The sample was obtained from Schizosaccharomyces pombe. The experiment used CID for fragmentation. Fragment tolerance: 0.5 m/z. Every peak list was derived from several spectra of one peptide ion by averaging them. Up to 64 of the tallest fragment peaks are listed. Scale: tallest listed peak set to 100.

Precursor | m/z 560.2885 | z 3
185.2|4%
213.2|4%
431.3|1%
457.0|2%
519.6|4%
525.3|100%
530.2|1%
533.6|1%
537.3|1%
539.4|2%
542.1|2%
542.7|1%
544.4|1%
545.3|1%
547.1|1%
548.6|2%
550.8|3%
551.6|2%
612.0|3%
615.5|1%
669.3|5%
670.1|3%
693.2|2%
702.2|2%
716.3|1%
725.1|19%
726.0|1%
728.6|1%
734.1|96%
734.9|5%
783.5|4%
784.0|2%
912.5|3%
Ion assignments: 912.5: y8+, 612.0: y10++, 669.3: y11++, 734.1: y12++, 783.5: y13++, 213.2: b2+, 725.1: y12-H2O++, 185.2: a2+
Best candidate: LVEDYM(ox)PSLAIHFK
Probability correct: 99%
Mods: oxidation on M6; Formula: C78H119N17O22S; Calculated monoisotopic mass: 1677.8436 Da; Protein: GTPase activating protein Gyp51 (gyp51, Q10496); Order taken from the database: Y5-M6, P7-K14